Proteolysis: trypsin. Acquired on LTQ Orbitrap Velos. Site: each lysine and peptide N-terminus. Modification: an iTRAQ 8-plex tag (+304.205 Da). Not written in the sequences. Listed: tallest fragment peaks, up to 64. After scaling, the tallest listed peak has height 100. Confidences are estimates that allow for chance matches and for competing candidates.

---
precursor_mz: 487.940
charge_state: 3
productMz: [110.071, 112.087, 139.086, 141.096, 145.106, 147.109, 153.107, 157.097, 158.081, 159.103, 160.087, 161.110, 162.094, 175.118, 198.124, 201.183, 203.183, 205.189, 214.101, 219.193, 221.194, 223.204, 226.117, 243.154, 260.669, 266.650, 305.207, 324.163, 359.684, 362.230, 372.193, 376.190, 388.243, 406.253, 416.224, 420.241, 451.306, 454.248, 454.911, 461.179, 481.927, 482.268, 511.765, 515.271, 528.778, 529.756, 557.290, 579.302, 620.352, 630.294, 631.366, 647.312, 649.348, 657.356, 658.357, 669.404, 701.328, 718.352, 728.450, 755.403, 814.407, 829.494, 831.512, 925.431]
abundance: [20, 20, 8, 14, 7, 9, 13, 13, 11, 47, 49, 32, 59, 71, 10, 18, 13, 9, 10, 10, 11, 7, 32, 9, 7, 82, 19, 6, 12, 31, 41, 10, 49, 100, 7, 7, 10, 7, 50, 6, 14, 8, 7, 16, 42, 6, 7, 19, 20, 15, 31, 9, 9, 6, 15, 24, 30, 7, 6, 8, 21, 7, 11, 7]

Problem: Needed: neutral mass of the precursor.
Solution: M = (m/z − 1.00728) × 3 = 1460.798 Da.

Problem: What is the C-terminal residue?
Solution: The residue is arginine (R).

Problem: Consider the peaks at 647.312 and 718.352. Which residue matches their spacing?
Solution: Peak-to-peak difference 71.040; matches alanine (A), residue mass 71.037.

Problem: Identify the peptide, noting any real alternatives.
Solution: {"TPQIADSNRR": 0.99}

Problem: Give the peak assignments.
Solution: {"immonium R-NH3": 112.09, "y(1)+": 175.12, "y(4)++": 266.65, "y(5)++": 324.16, "y(6)++": 359.68, "b(1)+": 406.25, "y(7)++": 416.22, "precursor-H2O+++": 481.93, "precursor-NH3+++": 482.27, "y(4)-NH3+": 515.27, "y(9)++": 528.78, "y(5)-NH3+": 630.29, "b(3)+": 631.37, "y(5)+": 647.31, "y(6)-NH3+": 701.33, "y(6)+": 718.35, "y(7)-NH3+": 814.41}

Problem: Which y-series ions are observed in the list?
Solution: y1, y4, y5, y6, y7 and y9.

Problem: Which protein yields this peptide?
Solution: Uncharacterized protein (PTTT1_LOCUS31258, A0A8J9X5F0), residues 112 to 121.

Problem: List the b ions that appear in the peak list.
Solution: b1 and b3.

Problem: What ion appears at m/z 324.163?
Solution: The identity of the m/z 324.163 peak is y(5)++: the last 5 residues (DSNRR), charge 2+.